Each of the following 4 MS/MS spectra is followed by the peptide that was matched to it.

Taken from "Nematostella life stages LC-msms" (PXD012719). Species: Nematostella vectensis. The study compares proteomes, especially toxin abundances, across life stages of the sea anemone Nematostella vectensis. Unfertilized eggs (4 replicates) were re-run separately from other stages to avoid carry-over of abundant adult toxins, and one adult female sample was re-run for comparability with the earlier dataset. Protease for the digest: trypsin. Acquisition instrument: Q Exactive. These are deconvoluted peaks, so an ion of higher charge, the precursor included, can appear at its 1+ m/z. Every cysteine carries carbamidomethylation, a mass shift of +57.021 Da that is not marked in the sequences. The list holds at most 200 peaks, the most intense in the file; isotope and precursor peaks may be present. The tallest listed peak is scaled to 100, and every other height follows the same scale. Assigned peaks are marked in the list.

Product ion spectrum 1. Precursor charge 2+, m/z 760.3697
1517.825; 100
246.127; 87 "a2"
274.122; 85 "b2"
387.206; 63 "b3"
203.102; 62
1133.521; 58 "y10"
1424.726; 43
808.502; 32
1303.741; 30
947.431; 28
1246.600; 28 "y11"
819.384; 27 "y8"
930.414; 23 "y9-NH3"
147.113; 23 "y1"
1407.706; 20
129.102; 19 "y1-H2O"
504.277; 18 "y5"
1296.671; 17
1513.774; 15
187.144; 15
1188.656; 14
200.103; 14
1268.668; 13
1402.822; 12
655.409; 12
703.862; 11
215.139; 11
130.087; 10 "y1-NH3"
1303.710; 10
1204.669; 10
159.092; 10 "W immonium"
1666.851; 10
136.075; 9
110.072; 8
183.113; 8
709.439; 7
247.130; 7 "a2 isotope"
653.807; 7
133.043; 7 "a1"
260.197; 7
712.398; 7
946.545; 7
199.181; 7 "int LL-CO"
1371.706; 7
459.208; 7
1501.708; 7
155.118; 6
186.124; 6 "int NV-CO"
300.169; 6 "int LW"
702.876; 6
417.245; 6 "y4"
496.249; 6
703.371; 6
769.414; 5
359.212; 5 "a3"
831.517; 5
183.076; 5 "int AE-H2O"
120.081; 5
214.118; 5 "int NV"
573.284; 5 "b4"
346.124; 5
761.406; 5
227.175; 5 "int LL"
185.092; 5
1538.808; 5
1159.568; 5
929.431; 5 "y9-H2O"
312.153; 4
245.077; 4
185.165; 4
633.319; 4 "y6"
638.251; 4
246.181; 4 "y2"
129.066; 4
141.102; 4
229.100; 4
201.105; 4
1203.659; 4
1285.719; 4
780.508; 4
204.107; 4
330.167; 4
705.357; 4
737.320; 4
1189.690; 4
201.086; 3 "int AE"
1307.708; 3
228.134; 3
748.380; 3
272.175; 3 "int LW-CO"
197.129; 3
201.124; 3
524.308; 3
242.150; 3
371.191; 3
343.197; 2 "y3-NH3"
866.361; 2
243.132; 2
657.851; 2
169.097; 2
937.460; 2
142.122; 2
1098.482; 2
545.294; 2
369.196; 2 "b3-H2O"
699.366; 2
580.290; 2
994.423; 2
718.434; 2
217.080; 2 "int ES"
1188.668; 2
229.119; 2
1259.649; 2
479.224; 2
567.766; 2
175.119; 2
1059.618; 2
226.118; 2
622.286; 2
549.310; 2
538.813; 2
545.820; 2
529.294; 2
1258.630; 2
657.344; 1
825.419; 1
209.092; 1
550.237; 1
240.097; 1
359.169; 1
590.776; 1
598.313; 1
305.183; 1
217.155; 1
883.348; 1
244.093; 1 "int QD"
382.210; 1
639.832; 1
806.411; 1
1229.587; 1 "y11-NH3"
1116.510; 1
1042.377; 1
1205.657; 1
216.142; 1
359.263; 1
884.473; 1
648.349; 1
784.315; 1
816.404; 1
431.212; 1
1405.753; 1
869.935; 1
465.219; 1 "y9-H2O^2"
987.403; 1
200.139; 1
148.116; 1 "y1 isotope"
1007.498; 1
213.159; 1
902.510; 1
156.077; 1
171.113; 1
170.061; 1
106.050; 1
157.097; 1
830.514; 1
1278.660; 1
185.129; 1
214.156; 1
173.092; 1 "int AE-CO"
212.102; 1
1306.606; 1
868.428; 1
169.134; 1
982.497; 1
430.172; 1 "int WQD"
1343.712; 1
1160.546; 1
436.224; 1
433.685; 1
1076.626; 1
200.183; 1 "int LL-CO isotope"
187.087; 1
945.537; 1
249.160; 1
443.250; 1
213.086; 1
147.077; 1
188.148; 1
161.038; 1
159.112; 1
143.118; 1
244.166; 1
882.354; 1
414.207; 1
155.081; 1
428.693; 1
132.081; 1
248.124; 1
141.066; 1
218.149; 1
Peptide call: CLLWQDAESGNVK
Match confidence: probable, 90%

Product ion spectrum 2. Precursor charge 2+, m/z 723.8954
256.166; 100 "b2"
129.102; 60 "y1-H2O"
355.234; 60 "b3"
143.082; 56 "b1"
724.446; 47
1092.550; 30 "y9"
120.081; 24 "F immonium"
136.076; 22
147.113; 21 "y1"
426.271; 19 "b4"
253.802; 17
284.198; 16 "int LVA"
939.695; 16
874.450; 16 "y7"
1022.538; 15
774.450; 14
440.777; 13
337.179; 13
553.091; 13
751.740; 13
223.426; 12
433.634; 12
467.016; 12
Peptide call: [Carbamyl]-VLVAFEELQDLK
Match confidence: probable, 90%

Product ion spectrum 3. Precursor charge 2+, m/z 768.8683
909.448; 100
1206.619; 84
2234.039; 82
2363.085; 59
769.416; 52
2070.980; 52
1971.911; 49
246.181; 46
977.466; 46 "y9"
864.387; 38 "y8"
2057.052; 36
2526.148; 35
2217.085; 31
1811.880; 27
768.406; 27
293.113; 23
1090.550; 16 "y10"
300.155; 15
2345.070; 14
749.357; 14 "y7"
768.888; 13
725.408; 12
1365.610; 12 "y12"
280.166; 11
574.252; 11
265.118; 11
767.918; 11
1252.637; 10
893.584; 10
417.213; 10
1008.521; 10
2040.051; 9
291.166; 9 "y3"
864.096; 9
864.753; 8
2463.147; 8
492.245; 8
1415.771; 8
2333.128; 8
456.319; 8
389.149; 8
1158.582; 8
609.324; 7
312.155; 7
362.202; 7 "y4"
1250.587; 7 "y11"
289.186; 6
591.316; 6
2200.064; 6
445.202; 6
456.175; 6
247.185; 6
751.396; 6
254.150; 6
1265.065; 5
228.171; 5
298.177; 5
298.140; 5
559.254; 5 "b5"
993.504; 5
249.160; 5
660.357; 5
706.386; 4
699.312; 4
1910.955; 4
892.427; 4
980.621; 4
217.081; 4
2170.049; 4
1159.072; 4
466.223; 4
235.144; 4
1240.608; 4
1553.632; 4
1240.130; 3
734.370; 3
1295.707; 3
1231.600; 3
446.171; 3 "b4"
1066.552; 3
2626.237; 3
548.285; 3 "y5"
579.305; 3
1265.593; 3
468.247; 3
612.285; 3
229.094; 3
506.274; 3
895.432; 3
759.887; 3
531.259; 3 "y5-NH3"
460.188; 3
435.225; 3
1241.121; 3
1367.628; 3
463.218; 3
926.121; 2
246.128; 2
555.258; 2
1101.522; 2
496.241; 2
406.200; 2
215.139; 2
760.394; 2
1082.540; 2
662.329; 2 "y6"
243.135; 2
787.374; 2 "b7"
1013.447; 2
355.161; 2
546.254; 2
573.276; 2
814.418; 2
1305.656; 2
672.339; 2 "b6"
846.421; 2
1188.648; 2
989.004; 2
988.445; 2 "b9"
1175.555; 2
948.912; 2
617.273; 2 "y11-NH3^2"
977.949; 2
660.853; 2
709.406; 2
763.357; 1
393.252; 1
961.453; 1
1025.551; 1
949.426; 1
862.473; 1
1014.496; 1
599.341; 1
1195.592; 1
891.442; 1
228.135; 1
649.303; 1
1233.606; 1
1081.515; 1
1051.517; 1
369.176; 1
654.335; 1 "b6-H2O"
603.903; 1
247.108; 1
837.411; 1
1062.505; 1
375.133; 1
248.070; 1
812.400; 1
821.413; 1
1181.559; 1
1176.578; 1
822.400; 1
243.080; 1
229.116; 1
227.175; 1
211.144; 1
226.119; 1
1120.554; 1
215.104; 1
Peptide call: AVDCLLDSNWASGK via the M+1 peak
Match confidence: probable, 90%

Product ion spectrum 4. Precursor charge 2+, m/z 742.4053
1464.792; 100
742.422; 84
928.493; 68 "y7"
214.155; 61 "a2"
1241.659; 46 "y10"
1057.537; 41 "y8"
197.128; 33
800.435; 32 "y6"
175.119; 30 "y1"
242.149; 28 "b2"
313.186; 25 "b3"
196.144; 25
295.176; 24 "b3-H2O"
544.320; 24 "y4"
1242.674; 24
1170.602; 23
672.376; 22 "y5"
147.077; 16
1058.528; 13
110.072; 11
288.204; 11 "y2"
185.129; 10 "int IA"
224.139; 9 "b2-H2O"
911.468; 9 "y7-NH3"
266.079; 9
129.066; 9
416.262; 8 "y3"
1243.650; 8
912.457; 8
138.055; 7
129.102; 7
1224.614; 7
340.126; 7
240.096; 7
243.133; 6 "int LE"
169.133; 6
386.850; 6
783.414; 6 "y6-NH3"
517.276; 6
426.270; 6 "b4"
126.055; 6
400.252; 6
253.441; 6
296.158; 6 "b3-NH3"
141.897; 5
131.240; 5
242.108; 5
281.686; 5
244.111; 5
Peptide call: QIALEQQQQQLR via the M+1 peak
Match confidence: secure, 99%